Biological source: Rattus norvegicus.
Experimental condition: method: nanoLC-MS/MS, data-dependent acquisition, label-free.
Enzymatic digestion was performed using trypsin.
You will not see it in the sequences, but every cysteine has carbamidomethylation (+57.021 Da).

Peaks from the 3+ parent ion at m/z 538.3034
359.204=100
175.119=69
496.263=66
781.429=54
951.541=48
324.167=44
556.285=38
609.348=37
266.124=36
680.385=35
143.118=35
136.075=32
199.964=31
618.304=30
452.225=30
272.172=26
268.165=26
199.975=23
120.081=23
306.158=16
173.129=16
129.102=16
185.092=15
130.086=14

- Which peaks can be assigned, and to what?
  y1 175.119; internal PS 185.092; internal HQ 266.124; internal PLG 268.165; b3-H2O 306.158; b3 324.167; y3 359.204; b4 452.225; y4 496.263; y5 609.348; y6 680.385; y7 781.429; y9 951.541

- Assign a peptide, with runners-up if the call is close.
  SVHQPLGITAIHPSR
Conf.: very high, 99%

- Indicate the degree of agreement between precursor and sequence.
  Error in ppm: +2.4 (calculated m/z 538.3021).

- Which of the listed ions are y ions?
  y1, y3, y4, y5, y6, y7 and y9.